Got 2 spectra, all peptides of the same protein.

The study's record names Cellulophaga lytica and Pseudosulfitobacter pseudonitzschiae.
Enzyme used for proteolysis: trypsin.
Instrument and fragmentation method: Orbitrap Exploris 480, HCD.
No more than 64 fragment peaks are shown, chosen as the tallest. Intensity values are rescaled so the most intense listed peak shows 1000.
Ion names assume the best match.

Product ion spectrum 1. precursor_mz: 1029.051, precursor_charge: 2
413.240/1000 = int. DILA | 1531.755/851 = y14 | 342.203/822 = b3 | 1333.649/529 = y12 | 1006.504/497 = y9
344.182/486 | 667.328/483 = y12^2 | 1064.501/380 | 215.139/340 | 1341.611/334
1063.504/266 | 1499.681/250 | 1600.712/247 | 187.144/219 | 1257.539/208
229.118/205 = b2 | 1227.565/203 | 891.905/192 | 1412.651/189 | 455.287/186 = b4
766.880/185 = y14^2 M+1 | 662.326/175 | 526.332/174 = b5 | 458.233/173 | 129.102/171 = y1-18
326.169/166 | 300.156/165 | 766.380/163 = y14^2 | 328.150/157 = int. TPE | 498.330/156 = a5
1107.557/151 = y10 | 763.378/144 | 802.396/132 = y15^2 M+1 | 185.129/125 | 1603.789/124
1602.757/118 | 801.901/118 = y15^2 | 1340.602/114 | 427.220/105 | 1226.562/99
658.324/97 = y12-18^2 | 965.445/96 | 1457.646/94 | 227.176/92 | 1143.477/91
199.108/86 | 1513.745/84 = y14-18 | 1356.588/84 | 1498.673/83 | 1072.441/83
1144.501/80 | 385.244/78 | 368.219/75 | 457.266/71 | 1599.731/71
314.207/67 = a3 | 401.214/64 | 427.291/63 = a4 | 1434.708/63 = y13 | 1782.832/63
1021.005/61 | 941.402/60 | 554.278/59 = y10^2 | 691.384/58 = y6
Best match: IDILAPTPETPSMTMALQK (very likely, 90%)

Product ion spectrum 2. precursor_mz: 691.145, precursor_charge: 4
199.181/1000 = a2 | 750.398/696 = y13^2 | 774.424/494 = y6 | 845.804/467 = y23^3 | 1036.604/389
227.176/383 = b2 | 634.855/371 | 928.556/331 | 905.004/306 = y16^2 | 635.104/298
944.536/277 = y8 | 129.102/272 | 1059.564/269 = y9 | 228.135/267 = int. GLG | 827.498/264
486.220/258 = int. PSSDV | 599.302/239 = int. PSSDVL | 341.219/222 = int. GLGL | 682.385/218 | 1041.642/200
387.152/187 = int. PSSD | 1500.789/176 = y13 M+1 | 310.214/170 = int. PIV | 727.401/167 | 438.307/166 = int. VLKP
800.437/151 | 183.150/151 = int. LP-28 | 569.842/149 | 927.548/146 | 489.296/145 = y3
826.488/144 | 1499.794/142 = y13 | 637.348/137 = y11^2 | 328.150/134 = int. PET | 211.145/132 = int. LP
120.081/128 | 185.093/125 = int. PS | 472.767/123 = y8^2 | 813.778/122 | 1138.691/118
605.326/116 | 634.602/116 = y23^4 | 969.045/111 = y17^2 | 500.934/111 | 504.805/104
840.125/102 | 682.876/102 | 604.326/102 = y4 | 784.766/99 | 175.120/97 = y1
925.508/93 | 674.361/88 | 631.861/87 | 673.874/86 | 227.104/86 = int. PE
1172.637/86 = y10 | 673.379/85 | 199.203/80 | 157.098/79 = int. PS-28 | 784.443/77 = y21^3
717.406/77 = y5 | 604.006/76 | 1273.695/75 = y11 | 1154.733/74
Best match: LLPSSDVLKPIVPETLDGLGLDWKR (near certain, 99%)

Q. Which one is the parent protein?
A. Uroporphyrinogen III synthase HEM4 (Celly_0988, F0RE55, Cellulophaga lytica).

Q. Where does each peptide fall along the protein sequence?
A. LLPSSDVLKPIVPETLDGLGLDWKR (135-159), IDILAPTPETPSMTMALQK (224-242).

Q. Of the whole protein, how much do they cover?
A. 44 of its 250 residues (18%).